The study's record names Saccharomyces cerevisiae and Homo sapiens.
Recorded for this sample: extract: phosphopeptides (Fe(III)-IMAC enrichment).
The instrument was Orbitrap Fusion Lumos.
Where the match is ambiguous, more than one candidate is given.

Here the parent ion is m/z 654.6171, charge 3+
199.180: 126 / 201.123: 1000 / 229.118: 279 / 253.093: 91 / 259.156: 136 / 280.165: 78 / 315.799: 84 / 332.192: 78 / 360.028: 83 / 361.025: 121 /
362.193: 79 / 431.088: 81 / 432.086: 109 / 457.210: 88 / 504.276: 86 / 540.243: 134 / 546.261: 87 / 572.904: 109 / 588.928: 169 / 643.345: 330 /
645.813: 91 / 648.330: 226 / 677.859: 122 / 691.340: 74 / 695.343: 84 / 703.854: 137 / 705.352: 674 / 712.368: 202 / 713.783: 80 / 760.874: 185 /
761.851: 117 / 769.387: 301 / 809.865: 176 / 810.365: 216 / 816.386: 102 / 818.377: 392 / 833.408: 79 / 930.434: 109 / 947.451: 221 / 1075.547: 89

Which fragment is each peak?
332.192 -> y3 +NAK, 504.276 -> y5 +TA, 648.330 -> y7 +GS, 705.352 -> y8 +G, 833.408 -> y9 +Q, 947.451 -> y10 +N, 1075.547 -> y11 +K, 643.345 -> y13²⁺ +PL, 229.118 -> b2 +DI, 816.386 -> y9-NH3, 930.434 -> y10-NH3, 677.859 -> y14-H3PO4²⁺, 818.377 -> y16-H3PO4²⁺, 201.123 -> a2

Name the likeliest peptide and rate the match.
DINS(+79.97)S(+79.97)PLKNQGGSTANAK, probability 0.99

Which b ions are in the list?
b2.

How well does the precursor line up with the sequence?
The m/z calculates to 654.6170, so the error is +0.1 ppm.

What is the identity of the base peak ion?
Peak at m/z 201.123, assigned a2: the first 2 residues (DI), charge 1+, minus CO.